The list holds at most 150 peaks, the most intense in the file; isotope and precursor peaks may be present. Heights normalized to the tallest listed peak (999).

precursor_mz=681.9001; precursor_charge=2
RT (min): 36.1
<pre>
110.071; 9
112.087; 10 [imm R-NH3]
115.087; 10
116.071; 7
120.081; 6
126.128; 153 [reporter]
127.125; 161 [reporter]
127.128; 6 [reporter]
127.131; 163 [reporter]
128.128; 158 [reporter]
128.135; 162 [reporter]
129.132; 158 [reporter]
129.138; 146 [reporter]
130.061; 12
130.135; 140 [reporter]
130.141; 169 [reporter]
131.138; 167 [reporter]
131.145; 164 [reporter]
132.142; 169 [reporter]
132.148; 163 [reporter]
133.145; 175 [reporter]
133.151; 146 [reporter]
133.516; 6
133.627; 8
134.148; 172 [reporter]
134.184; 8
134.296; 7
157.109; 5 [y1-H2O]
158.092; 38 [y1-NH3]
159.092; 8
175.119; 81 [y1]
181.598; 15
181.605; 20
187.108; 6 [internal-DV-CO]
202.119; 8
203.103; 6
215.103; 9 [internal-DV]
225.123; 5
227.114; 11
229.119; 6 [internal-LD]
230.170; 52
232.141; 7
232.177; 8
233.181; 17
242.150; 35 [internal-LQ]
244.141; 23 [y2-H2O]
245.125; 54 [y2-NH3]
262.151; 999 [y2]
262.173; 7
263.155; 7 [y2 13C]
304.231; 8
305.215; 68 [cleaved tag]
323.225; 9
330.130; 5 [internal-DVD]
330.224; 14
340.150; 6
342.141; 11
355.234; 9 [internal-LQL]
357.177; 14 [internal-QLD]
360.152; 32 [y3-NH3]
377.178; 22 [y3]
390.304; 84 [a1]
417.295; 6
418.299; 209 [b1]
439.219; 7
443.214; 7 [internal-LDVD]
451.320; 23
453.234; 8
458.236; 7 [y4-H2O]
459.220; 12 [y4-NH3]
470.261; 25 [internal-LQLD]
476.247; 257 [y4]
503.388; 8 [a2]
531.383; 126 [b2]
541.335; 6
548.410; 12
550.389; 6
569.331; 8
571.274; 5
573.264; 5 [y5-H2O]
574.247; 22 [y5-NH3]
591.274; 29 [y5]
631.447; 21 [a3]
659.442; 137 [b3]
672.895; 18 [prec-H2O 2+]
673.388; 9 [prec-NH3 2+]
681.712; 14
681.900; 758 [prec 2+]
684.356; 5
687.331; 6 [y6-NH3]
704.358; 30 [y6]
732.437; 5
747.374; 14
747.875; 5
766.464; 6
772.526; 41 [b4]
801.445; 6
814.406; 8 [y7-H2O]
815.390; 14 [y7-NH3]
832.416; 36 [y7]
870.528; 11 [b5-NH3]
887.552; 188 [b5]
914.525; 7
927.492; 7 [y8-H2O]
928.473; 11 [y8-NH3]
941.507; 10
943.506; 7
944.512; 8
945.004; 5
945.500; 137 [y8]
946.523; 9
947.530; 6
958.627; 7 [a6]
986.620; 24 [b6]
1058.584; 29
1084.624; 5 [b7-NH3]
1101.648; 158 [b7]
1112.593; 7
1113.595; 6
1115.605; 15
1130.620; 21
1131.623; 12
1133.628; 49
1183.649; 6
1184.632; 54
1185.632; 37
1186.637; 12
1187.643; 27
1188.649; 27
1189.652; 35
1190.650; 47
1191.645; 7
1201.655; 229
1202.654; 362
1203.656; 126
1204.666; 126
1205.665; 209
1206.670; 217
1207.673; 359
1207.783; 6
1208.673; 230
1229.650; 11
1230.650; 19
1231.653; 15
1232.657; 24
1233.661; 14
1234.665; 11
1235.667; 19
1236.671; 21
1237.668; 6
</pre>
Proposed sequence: [+304.2071]-ILQLDVDSR (confident)
PTMs: a TMTpro tag on the N-terminus; Molecular formula: C53[13C]7H104N14[15N]2O19; Theoretical neutral mass: 1361.7839 Da; Error: +1.3 ppm; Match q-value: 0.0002; Measured neutral mass: 1361.786 Da; Termini: one end was not made by the enzyme

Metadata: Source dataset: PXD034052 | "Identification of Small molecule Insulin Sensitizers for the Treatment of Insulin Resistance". Source species: Mus musculus. The study develops a luminescence-based high-throughput assay for GLUT4 translocation and identifies a small-molecule insulin sensitizer that acts through Unc119 proteins, independently of PPAR. Proteomics samples were TMTpro 16-plex labelled, pooled and fractionated, so each run holds a mix of conditions. Sample conditions: multiplex: pooled TMTpro-16plex channels of mixed experimental conditions. The enzyme used for digestion was trypsin. Recorded with HCD fragmentation (instrument: Orbitrap Eclipse).